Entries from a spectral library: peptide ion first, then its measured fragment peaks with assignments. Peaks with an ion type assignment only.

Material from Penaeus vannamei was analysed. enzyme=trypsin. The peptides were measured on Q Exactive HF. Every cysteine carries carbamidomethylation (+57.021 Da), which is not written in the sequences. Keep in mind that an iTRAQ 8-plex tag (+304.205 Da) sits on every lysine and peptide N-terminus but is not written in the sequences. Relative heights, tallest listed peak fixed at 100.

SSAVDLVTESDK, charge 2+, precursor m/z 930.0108
392.242=30% b1
451.316=100% y1
550.311=40% b3
649.381=34% b4
653.373=28% y3
764.406=85% b5
877.493=48% b6
883.466=25% y5
976.561=35% b7
P(correct): 0.99

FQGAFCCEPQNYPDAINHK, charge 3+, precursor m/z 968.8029
110.071=57% H immonium
133.043=33% C(cam) immonium
136.076=70% Y immonium
284.124=21% int. PDA
340.160=63% int. PQN
451.315=100% y1
549.812=36% y7^2
580.342=38% b2
588.374=35% y2
637.367=21% b3
702.419=43% y3
708.396=69% b4
800.919=16% y11^2
827.470=13% a5
855.466=57% b5
886.543=19% y5
1015.497=24% b6
1098.618=91% y7
1175.530=13% b7
1261.677=14% y8
1276.576=18% a8
1304.568=72% b8
P(correct): 0.99

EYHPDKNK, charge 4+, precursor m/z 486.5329
110.071=100% H immonium
136.075=10% Y immonium
403.916=11% y5^3
434.249=37% b1
451.316=25% y1
556.844=10% y4^2
565.354=9% y2
569.324=10% a2
597.315=37% b2
605.373=33% y5^2
706.383=10% a3
P(correct): 0.99

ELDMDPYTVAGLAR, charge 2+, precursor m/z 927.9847
136.076=6% Y immonium
158.092=3% y1-NH3
175.119=19% y1
406.257=5% a1
416.262=4% y4
434.253=47% b1
487.300=4% y5
519.344=4% a2
547.336=11% b2
586.369=3% y6
662.363=28% b3
687.414=2% y7
775.386=2% b4-H2O
793.408=5% b4
908.430=39% b5
918.972=3% precursor-H2O^2
919.479=4% precursor-NH3^2
947.530=100% y9
1062.557=5% y10
1168.550=2% b7
1193.598=13% y11
1308.622=7% y12
1421.714=10% y13
P(correct): 0.99